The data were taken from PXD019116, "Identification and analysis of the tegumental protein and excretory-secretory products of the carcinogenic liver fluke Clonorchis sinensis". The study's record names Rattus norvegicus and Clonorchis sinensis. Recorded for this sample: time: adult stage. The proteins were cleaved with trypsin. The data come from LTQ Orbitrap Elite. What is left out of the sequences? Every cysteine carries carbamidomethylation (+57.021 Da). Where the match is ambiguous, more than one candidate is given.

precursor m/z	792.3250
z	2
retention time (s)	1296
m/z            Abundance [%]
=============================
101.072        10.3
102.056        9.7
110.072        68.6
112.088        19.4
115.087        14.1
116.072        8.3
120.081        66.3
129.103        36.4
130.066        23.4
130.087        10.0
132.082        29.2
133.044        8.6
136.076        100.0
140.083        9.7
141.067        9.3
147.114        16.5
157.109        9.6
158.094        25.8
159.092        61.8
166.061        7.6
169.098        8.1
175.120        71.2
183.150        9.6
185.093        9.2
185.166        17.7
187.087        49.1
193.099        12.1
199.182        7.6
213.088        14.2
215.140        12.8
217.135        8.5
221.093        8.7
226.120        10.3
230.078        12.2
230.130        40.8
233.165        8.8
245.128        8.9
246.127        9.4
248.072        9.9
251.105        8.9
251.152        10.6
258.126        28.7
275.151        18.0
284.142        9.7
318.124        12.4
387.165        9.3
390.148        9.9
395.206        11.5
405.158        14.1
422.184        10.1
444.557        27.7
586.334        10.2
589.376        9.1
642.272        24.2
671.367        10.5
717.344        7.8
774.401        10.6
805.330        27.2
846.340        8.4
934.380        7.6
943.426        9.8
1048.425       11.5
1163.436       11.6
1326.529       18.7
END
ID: AWYDNEYGYSCR
Reliability: secure, 99%
Close rivals: -
Molecular formula: C70H90N18O23S; Monoisotopic mass: 1582.6147 Da; Precursor error: +13.1 ppm; Share of listed intensity explained: 42%; Cleavages seen: 8 of 11; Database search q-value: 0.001; Protein's organism: Clonorchis sinensis; Termini: one end was not made by the enzyme; Order not shown by the fragments: A1-W2, G8-Y9, S10-C11
Labelled peaks: 175.120 y1 +R, 422.184 y3 +SC, 642.272 y5 +GY, 805.330 y6 +Y, 934.380 y7 +E, 1048.425 y8 +N, 1163.436 y9 +D, 1326.529 y10 +Y, 258.126 b2 +AW, 157.109 y1-H2O, 158.094 y1-NH3, 318.124 y2-NH3, 405.158 y3-NH3, 230.130 a2, 102.056 imm E, 112.088 imm R-NH3, 133.044 imm C(cam), 136.076 imm Y, 159.092 imm W